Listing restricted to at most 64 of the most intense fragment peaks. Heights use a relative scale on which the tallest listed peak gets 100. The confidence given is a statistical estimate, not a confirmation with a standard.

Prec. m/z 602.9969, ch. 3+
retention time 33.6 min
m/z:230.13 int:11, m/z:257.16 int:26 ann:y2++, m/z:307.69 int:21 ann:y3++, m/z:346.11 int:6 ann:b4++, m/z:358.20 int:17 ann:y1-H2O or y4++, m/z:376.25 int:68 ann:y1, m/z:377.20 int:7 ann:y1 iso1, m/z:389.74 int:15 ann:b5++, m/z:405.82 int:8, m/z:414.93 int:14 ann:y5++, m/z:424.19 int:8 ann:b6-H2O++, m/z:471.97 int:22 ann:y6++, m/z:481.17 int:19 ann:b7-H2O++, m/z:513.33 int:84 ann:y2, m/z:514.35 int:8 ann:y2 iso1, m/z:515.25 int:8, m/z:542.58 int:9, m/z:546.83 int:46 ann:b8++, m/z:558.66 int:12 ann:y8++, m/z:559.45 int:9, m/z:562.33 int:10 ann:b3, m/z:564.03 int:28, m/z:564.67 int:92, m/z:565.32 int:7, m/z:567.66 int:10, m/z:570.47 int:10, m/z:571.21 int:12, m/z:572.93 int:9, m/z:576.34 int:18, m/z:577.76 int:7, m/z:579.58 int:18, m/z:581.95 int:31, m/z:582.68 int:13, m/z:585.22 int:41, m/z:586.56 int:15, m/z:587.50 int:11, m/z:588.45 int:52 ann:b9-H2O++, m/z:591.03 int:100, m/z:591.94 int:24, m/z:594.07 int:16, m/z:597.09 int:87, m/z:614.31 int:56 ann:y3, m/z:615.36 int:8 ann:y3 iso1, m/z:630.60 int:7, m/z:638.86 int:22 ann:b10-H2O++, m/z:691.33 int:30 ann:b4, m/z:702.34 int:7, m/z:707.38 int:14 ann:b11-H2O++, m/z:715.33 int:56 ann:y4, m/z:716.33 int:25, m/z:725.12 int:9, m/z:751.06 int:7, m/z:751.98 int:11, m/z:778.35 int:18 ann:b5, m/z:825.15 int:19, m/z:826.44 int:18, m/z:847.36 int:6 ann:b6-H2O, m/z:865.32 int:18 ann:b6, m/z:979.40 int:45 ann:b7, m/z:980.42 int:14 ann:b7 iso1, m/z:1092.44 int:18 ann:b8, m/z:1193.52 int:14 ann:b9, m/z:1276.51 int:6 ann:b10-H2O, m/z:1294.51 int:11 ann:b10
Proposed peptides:
1. (tmt)-AFNESSNLTTHK(tmt) | almost certain
Elemental formula: C73[13C]8H129N19[15N]2O25; Calculated monoisotopic mass: 1805.9678 Da; Intensity explained: 52%; Bonds covered: 9 of 11; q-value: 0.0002; Precursor neutral mass: 1805.969 Da

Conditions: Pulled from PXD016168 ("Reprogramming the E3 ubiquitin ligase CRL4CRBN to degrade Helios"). The origin of the sample is Homo sapiens. Sample details: run type: fraction series; strain: Jurkat; material: cells; health: T-cell acute lymphoblastic leukemia cell line; time: 4 hours; tmt channels: vehicle (DMSO) x3, ALV1 1 µM, ALV2 1 µM; fraction: 1. Peptides were produced with trypsin as the protease. Fragmentation: CID; instrument: Orbitrap Fusion Lumos. Fragment m/z values are accurate only to about 0.5.